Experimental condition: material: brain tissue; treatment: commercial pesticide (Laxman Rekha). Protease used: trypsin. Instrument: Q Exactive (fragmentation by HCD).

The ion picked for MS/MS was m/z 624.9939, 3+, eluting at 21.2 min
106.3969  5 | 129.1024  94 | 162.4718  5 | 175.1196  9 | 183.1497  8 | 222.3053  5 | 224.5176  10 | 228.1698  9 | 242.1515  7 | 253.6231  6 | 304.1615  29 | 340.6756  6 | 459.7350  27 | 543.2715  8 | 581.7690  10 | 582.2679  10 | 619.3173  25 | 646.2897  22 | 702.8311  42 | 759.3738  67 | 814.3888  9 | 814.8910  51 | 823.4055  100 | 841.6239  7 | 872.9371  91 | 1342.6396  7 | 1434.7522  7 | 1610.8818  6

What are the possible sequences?
1. KVQLIEEDLERSEER (prob. 99%)

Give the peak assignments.
175.1196 y1, 228.1698 b2, 242.1515 QL internal, 304.1615 y2, 459.7350 y7^2, 581.7690 y9^2, 582.2679 y9^2 13C, 619.3173 parent-NH3^3, 646.2897 y10^2, 702.8311 y11^2, 759.3738 y12^2, 814.8910 y13-NH3^2, 823.4055 y13^2, 872.9371 y14^2

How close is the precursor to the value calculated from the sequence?
Theoretical m/z 624.9936; mass error +0.5 ppm.

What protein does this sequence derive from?
Uncharacterized protein (ANN_18862, A0ABQ8SRB8), residues 99 to 113 (not unique: other genes encoding it, 1).

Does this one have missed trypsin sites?
2 found, after K1 and R11.

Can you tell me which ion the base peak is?
The peak at m/z 823.4055 comes from y13^2, that is, the last 13 residues (QLIEEDLERSEER), charge 2+.